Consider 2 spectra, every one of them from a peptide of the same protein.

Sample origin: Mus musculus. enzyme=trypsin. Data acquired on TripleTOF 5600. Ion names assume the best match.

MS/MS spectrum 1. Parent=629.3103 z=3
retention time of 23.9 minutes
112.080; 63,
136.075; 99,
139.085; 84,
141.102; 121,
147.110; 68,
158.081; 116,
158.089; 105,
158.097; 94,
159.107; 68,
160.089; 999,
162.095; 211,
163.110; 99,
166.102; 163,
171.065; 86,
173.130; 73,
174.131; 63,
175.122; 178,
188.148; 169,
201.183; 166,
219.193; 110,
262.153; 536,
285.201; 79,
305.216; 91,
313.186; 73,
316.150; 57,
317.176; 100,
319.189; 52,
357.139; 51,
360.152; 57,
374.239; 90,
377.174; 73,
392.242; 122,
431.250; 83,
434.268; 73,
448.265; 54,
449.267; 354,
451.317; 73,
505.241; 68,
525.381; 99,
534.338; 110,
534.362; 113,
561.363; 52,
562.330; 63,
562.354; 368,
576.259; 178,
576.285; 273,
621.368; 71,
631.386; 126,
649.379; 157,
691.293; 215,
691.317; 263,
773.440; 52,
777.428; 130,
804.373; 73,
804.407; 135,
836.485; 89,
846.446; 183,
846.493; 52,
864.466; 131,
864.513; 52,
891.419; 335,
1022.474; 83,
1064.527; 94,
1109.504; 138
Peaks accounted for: y1 +R (175.122), y2 +S (262.153), y3 +D (377.174), y4 +Q (505.241), y6 +DA (691.293), y7 +I (804.373), y8 +S (891.419), y9 +M (1022.474), y10 +S (1109.504), b1 +[iTRAQ8plex]-S (392.242), b2 +G (449.267), b3 +L (562.354), b4 +S (649.379), b5 +Q (777.428), b6 +S (864.466), y3-NH3 (360.152), b2-H2O (431.250), b6-H2O (846.446), b8-H2O (1064.527), a3 (534.362), internal-SID (316.150), tag ion (305.216)
Proposed peptides: {"[iTRAQ8plex]-SGLSQSMSIDAQDSR": 0.99}

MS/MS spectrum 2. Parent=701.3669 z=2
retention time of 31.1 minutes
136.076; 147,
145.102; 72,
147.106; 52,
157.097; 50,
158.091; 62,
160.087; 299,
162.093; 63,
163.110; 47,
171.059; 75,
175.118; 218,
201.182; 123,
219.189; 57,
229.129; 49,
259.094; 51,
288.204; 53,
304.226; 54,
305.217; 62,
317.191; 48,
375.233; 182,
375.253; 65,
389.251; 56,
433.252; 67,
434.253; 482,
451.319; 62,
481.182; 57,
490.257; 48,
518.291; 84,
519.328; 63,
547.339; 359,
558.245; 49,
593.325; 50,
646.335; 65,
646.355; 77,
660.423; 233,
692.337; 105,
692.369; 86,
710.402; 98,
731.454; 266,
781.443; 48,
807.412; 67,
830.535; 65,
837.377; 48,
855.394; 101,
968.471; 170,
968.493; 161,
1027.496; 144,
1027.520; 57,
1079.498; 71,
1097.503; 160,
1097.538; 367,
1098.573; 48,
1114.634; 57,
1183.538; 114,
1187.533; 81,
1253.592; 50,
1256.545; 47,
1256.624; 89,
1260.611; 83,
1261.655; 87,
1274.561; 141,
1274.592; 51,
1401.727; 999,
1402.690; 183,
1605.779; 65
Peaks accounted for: y1 +R (175.118), y3 +IS (375.233), y4 +D (490.257), y6 +AM (692.337), y7 +Y (855.394), y8 +L (968.493), b1 +[iTRAQ8plex]-E (434.253), b2 +L (547.339), b3 +Y (710.402), b4 +A (781.443), b6 +MD (1027.496), y1-NH3 (158.091), y7-H2O (837.377), precursor-H2O²⁺ (692.369), precursor (1401.727), imm(Y) (136.076)
Proposed peptides: {"[iTRAQ8plex]-ELYAMDISR": 0.99}

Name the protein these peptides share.
Cordon-bleu protein-like 1 (Cobll1, Q3UMF0).

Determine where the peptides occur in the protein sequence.
ELYAMDISR (256-264), SGLSQSMSIDAQDSR (1259-1273).

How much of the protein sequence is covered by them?
Covered: 24 of 1273 residues = 2%.